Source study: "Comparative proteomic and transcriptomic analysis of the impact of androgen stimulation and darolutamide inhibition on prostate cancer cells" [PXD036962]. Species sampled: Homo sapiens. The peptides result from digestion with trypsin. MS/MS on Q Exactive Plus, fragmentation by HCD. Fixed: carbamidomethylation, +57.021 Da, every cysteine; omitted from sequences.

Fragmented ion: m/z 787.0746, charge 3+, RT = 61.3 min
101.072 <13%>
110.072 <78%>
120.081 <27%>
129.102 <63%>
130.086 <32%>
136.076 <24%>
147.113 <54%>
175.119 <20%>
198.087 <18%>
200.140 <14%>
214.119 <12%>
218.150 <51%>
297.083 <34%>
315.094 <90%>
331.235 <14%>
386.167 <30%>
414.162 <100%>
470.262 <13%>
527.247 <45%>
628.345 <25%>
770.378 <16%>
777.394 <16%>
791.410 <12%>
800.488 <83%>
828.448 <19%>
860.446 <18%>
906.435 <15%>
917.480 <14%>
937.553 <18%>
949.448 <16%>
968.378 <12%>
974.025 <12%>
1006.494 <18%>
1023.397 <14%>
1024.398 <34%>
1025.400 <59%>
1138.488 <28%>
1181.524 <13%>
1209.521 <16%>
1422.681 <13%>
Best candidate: (+27.99)-DGNVLLHEM(+15.99)QIQHPTASLIAK
Assignment confidence: fairly confident
Theoretical neutral mass: 2358.2002 Da
Precursor error: +0.8 ppm
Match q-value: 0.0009
Protein's organism: Homo sapiens
Order not shown by the fragments: D1-N3, M9-Q10, I11-Q12, P14-L18
Matched peaks:
101.072 <13%> imm. Q
110.072 <78%> imm. H
120.081 <27%> unknown
129.102 <63%> y1-H2O+
130.086 <32%> y1-NH3+
136.076 <24%> unknown
147.113 <54%> y1+
175.119 <20%> unknown
198.087 <18%> unknown
200.140 <14%> y2-H2O+
214.119 <12%> int NV
218.150 <51%> y2+
297.083 <34%> b3-H2O+
315.094 <90%> b3+
331.235 <14%> y3+
386.167 <30%> a4+
414.162 <100%> b4+
470.262 <13%> int PTASL
527.247 <45%> b5+
628.345 <25%> unknown
770.378 <16%> unknown
777.394 <16%> b7+
791.410 <12%> unknown
800.488 <83%> y8+
828.448 <19%> y15-CH4SO++
860.446 <18%> y15++
906.435 <15%> b8+
917.480 <14%> unknown
937.553 <18%> y9+
949.448 <16%> b17-H2O++
968.378 <12%> unknown
974.025 <12%> unknown
1006.494 <18%> unknown
1023.397 <14%> unknown
1024.398 <34%> unknown
1025.400 <59%> unknown
1138.488 <28%> unknown
1181.524 <13%> b10+
1209.521 <16%> unknown
1422.681 <13%> b12+